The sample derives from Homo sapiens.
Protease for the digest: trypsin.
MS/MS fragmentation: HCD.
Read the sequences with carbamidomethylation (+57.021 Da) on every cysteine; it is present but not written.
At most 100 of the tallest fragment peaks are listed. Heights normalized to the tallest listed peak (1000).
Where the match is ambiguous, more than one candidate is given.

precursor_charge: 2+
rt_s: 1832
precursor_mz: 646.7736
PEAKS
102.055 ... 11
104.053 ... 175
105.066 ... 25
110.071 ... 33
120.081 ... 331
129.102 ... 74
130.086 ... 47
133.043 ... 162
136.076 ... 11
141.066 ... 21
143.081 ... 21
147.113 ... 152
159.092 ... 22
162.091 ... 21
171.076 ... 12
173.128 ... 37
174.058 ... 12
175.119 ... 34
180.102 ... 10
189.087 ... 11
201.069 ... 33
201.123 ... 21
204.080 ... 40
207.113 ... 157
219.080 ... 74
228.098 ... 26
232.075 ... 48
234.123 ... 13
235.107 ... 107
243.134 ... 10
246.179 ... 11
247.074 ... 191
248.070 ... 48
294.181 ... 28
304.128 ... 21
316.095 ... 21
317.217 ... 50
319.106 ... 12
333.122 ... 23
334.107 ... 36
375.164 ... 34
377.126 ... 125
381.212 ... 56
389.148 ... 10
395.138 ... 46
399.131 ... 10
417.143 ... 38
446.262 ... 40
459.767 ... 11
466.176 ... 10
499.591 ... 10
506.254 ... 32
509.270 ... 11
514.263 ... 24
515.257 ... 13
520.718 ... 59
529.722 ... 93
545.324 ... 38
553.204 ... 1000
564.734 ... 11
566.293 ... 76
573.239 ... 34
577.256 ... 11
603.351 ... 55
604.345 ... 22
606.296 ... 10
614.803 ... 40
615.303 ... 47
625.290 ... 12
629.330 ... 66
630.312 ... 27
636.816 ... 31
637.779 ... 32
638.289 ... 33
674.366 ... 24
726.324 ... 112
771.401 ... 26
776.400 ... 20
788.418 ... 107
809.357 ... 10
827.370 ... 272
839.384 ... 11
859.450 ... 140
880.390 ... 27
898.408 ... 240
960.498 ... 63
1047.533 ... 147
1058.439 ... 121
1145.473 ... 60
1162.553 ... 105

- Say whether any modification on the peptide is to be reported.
  Modifications to report: none.

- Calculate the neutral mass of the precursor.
  1291.533 Da, where the mass equals 2 times (m/z − 1.00728).

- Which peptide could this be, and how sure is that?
  FSCATCGQSFK, probability 0.99

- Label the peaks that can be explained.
  y1+ at 147.113, y2+ at 294.181, y3+ at 381.212, y4+ at 509.270, y5+ at 566.293, y6+ at 726.324, y7+ at 827.370, y8+ at 898.408, y9+ at 1058.439, y9++ at 529.722, y10+ at 1145.473, y10++ at 573.239, b2+ at 235.107, b3+ at 395.138, b4+ at 466.176, y1-H2O+ at 129.102, y1-NH3+ at 130.086, y7-H2O+ at 809.357, y8-H2O+ at 880.390, y9-H2O++ at 520.718, b3-H2O+ at 377.126, a2+ at 207.113, int(SCA) at 319.106, int(CAT) at 333.122, imm. F at 120.081, imm. C(cam) at 133.043

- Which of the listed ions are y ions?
  y1, y2, y3, y4, y5, y6, y7, y8, y9 and y10.

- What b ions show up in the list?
  b2, b3 and b4.

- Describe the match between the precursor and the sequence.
  The theoretical value, m/z 646.7735, yields a relative error of +0.1 ppm.

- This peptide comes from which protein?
  Zinc finger protein 865 (ZNF865, P0CJ78), residues 792 to 802.